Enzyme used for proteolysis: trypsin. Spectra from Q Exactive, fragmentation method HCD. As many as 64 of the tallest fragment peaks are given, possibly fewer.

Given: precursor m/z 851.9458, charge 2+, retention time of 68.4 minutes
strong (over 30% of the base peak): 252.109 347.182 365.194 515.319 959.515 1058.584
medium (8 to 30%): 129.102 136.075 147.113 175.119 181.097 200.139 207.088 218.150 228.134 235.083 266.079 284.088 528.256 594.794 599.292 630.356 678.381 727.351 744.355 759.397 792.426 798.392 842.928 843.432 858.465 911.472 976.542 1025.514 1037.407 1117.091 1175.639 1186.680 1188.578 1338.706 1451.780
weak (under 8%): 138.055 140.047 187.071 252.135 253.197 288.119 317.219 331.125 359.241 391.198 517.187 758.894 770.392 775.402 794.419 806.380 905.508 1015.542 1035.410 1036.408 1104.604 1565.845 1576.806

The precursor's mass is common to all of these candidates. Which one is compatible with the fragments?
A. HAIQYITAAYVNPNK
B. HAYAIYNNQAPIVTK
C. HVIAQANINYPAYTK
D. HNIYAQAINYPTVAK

Answer: D

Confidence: firm, 99%
Peak annotations:
| m/z | ion |
|---|---|
| 129.102 | y1-H2O |
| 136.075 | imm Y |
| 147.113 | y1 |
| 200.139 | y2-H2O |
| 218.150 | y2 |
| 228.134 | int NI |
| 235.083 | b2-NH3 |
| 252.109 | b2 |
| 317.219 | y3 |
| 347.182 | b3-H2O |
| 365.194 | b3 |
| 391.198 | int NIY |
| 515.319 | y5 |
| 528.256 | b4 |
| 594.794 | b10++ |
| 599.292 | b5 |
| 678.381 | y6 |
| 727.351 | b6 |
| 770.392 | a7 |
| 775.402 | y7-NH3 |
| 792.426 | y7 |
| 798.392 | b7 |
| 843.432 | prec-NH3++ |
| 905.508 | y8 |
| 911.472 | b8 |
| 959.515 | y9-NH3 |
| 976.542 | y9 |
| 1025.514 | b9 |
| 1104.604 | y10 |
| 1175.639 | y11 |
| 1188.578 | b10 |
| 1338.706 | y12 |
| 1451.780 | y13 |